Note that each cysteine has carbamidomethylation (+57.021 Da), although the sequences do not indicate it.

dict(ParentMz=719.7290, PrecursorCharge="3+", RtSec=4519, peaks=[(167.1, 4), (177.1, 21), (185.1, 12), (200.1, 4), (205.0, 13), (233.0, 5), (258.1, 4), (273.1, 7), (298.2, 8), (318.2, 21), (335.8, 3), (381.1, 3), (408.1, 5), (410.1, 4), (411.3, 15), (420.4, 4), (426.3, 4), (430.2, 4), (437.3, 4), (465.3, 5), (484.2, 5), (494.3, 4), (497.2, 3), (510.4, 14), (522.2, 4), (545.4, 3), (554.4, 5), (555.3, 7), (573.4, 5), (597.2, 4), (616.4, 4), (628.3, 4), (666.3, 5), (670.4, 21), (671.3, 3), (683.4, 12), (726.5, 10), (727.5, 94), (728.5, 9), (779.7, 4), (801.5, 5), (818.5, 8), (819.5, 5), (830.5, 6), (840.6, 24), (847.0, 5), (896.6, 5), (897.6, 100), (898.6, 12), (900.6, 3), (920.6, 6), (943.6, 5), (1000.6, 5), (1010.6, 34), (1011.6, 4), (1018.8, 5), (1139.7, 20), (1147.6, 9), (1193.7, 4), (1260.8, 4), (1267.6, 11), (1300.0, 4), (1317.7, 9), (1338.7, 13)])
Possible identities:
1) GFLFGPSLAQELGLGCVLIR(+10.01) (0.99)
Theoretical neutral mass: 2156.1692 Da
Matched intensity: 78%
Backbone bonds with an ion: 17 of 19
Annotation:
* 177.1 = a2
* 185.1 = y1
* 205.0 = b2
* 298.2 = y2
* 318.2 = b3
* 335.8 = y5 2+
* 411.3 = y3
* 437.3 = a4
* 465.3 = b4
* 494.3 = a5
* 510.4 = y4
* 522.2 = b5
* 670.4 = y5
* 671.3 = y5 iso1
* 726.5 = y13 2+
* 727.5 = y6
* 728.5 = y6 iso1
* 801.5 = b8-H2O
* 818.5 = y15 2+
* 840.6 = y7
* 847.0 = y16 2+
* 897.6 = y8
* 898.6 = y8 iso1
* 920.6 = y17 2+
* 1000.6 = b10-H2O
* 1010.6 = y9
* 1011.6 = y9 iso1
* 1139.7 = y10
* 1147.6 = b11
* 1260.8 = b12
* 1267.6 = y11
* 1317.7 = b13
* 1338.7 = y12

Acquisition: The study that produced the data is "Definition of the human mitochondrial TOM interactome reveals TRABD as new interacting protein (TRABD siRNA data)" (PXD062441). The sample material stems from Homo sapiens. Recorded for this sample: strain: HEK293 Flp-In T-REx; material: whole cell lysate; medium: SILAC DMEM high glucose with 10% dialyzed FBS; time: 72 h after siRNA transfection; silac mix: TRABD siRNA versus non-targeting siRNA. The digesting enzyme was trypsin. Note that the data were acquired on Orbitrap Ascend with HCD fragmentation. Expect fragment mass errors of up to 0.5 m/z.